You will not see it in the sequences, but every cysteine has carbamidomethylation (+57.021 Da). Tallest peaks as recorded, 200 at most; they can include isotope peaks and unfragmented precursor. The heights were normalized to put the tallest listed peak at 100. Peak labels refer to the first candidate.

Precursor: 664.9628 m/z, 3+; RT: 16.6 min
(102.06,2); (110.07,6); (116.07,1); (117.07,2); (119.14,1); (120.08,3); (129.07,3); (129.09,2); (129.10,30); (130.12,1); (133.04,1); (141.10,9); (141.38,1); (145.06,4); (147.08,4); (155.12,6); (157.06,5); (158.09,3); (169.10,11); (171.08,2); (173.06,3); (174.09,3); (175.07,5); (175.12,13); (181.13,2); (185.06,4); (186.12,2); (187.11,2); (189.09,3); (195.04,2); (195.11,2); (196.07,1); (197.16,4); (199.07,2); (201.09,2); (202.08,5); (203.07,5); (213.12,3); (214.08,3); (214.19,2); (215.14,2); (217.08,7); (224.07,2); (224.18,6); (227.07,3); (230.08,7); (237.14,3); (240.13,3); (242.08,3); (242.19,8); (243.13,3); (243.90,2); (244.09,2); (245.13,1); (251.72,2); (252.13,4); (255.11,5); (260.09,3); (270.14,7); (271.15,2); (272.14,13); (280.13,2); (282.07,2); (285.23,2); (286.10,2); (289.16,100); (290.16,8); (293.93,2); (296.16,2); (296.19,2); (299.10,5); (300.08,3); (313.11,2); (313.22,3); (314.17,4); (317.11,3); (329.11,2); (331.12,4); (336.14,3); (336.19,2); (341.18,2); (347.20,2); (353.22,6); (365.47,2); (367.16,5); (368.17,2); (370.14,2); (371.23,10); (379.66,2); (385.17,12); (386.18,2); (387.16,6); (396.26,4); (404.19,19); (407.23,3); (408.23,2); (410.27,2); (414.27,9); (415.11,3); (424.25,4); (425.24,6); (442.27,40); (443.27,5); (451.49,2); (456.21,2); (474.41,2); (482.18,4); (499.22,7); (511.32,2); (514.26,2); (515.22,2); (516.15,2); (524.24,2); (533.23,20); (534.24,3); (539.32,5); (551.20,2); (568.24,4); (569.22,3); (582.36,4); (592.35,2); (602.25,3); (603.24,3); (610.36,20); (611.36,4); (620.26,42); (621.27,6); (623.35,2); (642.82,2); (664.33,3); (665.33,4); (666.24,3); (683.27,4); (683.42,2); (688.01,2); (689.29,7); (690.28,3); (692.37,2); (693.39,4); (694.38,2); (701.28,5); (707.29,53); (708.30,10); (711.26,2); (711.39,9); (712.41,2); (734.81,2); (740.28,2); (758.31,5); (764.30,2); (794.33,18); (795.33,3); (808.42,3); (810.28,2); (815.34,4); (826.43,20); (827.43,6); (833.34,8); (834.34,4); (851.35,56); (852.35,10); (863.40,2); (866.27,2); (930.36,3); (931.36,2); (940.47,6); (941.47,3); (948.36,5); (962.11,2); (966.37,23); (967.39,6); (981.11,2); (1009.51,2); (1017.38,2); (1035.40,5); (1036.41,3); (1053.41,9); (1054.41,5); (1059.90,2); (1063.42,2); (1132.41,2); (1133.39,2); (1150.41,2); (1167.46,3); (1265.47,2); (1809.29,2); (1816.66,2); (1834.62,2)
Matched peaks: imm E 102.06, GS-CO internal 117.07, AP-CO internal 141.10, GS internal 145.06, SS-CO internal 147.08, SS-H2O internal 157.06, y1-NH3 158.09, AP internal 169.10, DG internal 173.06, NS-CO internal 174.09, SS internal 175.07, y1 175.12, SD-H2O internal 185.06, TD-CO internal 189.09, TD-H2O internal 199.07, EA internal 201.09, NS internal 202.08, SD internal 203.07, b4-NH3^2 213.12, a2 214.19, LE-CO internal 215.14, TD internal 217.08, b2-H2O 224.18, DN internal 230.08, APA internal 240.13, SDG-H2O internal 242.08, b2 242.19, LE internal 243.13, SDG internal 260.09, y2-H2O 271.15, y2-NH3 272.14, y2 289.16, y2 M+1 290.16, LEA-H2O internal 296.16, DNS-H2O internal 299.10, TDN-H2O internal 313.11, LEA internal 314.17, DNS internal 317.11, TDN internal 331.12, APAT internal 341.18, b7-H2O^2 347.20, b3-H2O 353.22, b3 371.23, PATD internal 385.17, y3-H2O 386.18, y3-NH3 387.16, y3 404.19, a4 414.27, b4-H2O 424.25, b4-NH3 425.24, b4 442.27, b4 M+1 443.27, PATDN internal 499.22, a5 511.32, b10^2 514.26, y4-H2O 515.22, y4 533.23, y4 M+1 534.24, b5 539.32, a6 582.36, y5-H2O 602.25, y5-NH3 603.24, b6 610.36, b6 M+1 611.36, y5 620.26, y5 M+1 621.27, y6-H2O 689.29, b7-H2O 693.39, b7-NH3 694.38, y6 707.29, y6 M+1 708.30, y7 794.33, y7 M+1 795.33, b8-H2O 808.42, b8 826.43, b8 M+1 827.43, y8-H2O 833.34, y8-H2O M+1 834.34, y8 851.35, y8 M+1 852.35, b9 940.47, b9 M+1 941.47, y9-H2O 948.36, y9 966.37, y9 M+1 967.39, y10-H2O 1035.40, y10 1053.41, y10 M+1 1054.41, y11 1167.46
ID: KLEAPATDNSDGSSSEDNR
Certainty: 99%
Modifications: none; Molecular formula: C77H125N25O37; Precursor mass error: -0.1 ppm; Matched intensity: 74%; Observed mass: 1991.867 Da

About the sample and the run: Experimental condition: run type: standard. Precursors were fragmented using HCD. Origin: chemical peptide synthesis.